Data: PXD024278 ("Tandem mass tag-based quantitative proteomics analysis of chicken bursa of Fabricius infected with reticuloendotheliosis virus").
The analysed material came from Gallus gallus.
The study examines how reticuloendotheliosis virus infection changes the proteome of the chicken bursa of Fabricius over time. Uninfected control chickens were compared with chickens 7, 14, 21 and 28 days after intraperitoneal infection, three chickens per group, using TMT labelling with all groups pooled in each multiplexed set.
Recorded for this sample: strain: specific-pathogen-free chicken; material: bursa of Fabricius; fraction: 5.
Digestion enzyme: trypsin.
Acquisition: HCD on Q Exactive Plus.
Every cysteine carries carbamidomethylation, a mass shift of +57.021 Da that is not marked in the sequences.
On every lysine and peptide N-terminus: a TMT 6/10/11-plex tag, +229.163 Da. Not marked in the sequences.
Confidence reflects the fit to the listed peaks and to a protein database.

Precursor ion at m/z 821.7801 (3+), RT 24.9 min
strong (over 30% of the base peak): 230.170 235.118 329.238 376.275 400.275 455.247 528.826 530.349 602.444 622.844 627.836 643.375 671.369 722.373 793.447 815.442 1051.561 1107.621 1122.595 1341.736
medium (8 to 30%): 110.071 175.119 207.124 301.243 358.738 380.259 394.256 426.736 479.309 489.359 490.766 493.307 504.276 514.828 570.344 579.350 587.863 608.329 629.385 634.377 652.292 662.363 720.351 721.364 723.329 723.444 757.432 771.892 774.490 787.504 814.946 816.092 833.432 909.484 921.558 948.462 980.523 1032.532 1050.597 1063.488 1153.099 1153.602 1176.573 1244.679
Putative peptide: VAPPEEGAAAPHGEFGDIIK (confident, 99%)
Molecular formula: C106[13C]8H177N25[15N]2O33
Calculated monoisotopic mass: 2462.3211 Da
Precursor mass error: -1.1 ppm
Intensity explained: 42%
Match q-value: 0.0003
Species: Gallus gallus
Interpreted peaks:
immonium H 110.071
cleaved tag 230.170
a1 301.243
b1 329.238
y1 376.275
b2 400.275
y2 489.359
y3 602.444
y9 2+ 622.844
y10-H2O 2+ 662.363
y10 2+ 671.369
b14 2+ 771.892
y5 774.490
b7 909.484
y6 921.558
b8 980.523
y18 2+ 1032.532
y7 1050.597
b9 1051.561
y8 1107.621
b10 1122.595
y9 1244.679
y10 1341.736